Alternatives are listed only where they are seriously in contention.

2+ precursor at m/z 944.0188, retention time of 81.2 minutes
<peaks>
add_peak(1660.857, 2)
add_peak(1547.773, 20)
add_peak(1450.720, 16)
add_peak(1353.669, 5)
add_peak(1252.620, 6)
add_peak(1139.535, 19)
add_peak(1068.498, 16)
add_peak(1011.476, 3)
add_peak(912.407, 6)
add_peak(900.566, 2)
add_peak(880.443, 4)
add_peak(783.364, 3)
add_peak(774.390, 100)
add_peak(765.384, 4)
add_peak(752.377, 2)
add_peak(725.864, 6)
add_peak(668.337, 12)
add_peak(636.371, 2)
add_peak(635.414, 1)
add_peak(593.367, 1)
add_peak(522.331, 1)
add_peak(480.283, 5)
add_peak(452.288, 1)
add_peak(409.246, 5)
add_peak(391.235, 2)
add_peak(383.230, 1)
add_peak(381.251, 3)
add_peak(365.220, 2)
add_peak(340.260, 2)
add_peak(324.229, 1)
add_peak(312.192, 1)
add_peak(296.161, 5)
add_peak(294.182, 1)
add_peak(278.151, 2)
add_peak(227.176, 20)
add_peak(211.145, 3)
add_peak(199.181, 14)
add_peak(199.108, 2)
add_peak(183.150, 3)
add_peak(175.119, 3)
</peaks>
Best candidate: IILPPTIAGVEDTGTAYR
Reliability: very strong, 99%
Mods: none; Molecular formula: C85H139N21O27; Theoretical neutral mass: 1886.0149 Da; Mass error: +4.3 ppm; Explained intensity: 94%; Bond coverage: 12 of 17; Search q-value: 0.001; Neutral mass: 1886.023 Da; Peptide ends: one end was not made by the enzyme
Interpreted peaks: y1+ 175.119, internal LP-CO 183.150, internal PT 199.108, a2+ 199.181, internal LP 211.145, b2+ 227.176, internal PPT-H2O 278.151, internal PTI-H2O 294.182, internal PPT 296.161, internal PTI 312.192, internal ILP 324.229, b3+ 340.260, internal PTIA 383.230, internal LPPT 409.246, internal PPTIA 480.283, b6+ 635.414, y6+ 668.337, y14++ 725.864, y15-H2O++ 765.384, y15++ 774.390, y7+ 783.364, y8+ 912.407, y9+ 1011.476, y10+ 1068.498, y11+ 1139.535, y12+ 1252.620, y13+ 1353.669, y14+ 1450.720, y15+ 1547.773, y16+ 1660.857

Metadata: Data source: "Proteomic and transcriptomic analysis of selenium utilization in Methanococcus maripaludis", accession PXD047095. Sample organism: Methanococcus maripaludis. The sample: strain: JJ (DSM 2067); genome: CP026606; material: cells; medium: McSe medium. The proteins were cleaved with trypsin. Mass spectrometer: Q Exactive. Fragmentation method: HCD.